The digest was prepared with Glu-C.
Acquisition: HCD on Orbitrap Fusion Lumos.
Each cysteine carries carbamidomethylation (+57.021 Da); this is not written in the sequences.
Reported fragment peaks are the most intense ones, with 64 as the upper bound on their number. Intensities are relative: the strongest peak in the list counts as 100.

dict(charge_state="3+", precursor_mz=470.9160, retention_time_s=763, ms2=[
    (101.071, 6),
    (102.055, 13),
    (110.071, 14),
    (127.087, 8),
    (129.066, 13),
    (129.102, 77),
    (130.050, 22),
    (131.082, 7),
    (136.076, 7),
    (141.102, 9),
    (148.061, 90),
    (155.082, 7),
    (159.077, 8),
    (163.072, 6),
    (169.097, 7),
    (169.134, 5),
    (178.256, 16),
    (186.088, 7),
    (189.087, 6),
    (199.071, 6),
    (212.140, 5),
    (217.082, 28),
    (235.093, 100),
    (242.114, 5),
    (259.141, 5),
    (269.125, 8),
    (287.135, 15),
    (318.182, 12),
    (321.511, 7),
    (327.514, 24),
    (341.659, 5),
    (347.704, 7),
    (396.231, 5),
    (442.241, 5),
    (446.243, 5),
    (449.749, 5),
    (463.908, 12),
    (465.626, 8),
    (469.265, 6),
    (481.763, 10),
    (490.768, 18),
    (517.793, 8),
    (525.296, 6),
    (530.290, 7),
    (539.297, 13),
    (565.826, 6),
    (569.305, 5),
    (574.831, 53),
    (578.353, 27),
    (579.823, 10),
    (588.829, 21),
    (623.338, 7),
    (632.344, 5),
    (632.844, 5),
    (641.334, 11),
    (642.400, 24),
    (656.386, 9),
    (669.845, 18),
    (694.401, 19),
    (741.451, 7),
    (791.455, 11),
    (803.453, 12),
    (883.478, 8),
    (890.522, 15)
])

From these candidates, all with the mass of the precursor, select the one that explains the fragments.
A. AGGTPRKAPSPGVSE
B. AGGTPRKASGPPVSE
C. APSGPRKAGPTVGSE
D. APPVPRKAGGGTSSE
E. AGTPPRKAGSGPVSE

Chosen: B (AGGTPRKASGPPVSE). Per candidate, the matched b and y ions number 8 for A, 11 for B, 7 for C, 5 for D and 7 for E.

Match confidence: confident
Fragment annotation: 101.071 -> a2, 102.055 -> imm(E), 127.087 -> GP-CO internal, 129.066 -> b2, 130.050 -> y1-H2O, 131.082 -> GT-CO internal, 148.061 -> y1, 155.082 -> GP internal, 159.077 -> GT internal, 186.088 -> b3, 217.082 -> y2-H2O, 235.093 -> y2, 242.114 -> SGP internal, 259.141 -> a4, 269.125 -> b4-H2O, 287.135 -> b4, 442.241 -> b10^2, 481.763 -> b11-H2O^2, 490.768 -> b11^2, 530.290 -> b12-H2O^2, 539.297 -> b12^2, 579.823 -> b13-H2O^2, 588.829 -> b13^2, 623.338 -> b14-H2O^2, 632.344 -> b14^2, 632.844 -> b14^2+i, 883.478 -> b10